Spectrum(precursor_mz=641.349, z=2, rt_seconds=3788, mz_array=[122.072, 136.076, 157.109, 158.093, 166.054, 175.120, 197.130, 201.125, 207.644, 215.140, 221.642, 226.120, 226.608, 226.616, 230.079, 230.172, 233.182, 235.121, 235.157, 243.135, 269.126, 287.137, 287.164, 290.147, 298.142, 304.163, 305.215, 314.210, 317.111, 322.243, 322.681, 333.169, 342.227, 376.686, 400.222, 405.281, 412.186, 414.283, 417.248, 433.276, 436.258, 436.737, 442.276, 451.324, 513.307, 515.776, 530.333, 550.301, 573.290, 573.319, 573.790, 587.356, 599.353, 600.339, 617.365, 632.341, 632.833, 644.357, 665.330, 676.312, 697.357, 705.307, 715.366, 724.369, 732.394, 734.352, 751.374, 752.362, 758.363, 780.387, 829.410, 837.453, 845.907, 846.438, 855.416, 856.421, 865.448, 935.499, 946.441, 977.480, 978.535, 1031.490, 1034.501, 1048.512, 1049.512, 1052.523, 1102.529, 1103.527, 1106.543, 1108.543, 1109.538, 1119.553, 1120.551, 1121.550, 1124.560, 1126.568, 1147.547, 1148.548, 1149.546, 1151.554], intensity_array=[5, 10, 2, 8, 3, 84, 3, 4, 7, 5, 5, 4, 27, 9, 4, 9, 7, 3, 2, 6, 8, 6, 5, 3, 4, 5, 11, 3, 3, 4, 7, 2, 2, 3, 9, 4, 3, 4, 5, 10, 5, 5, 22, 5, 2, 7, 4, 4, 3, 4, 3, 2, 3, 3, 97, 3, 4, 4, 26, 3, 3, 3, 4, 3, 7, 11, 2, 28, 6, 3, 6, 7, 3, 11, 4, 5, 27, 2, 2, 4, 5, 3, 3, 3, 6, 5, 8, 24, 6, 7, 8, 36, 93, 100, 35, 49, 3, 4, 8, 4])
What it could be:
1. [+304.2071]-MNDSLLER 0.99
Mods: a TMTpro tag on the N-terminus
Formula: C47[13C]7H93N13[15N]2O18S
Theoretical neutral mass: 1280.6719 Da
Intensity explained: 37%
Protein's organism: Mus musculus
Order not fixed by the main ion series: none
Peak labels:
* 617.37 = y5
* 175.12 = y1
* 752.36 = b4
* 865.45 = b5
* 665.33 = b3
* 734.35 = b4-H2O
* 305.22 = cleaved tag
* 846.44 = y7
* 400.22 = y3-NH3
* 158.09 = y1-NH3
* 732.39 = y6
* 837.45 = a5
* 287.14 = y2-NH3
* 829.41 = y7-NH3
* 978.54 = b6
* 417.25 = y3
* 304.16 = y2
* 436.26 = b1
* 632.83 = precursor-NH3^2+
* 550.30 = b2
* 530.33 = y4
* 715.37 = y6-NH3
* 599.35 = y5-H2O
* 314.21 = internal SLL
* 632.34 = precursor-H2O^2+
* 317.11 = internal NDS
* 724.37 = a4
* 600.34 = y5-NH3
* 157.11 = y1-H2O
* 513.31 = y4-NH3

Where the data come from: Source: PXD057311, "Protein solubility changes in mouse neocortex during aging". The origin of the sample is Mus musculus. The sample: run type: fraction series; material: neocortex; fraction: basic pH fraction 54. Enzymatic digestion was performed using trypsin. Tandem mass spectra were obtained on Orbitrap Exploris 480 by means of HCD fragmentation.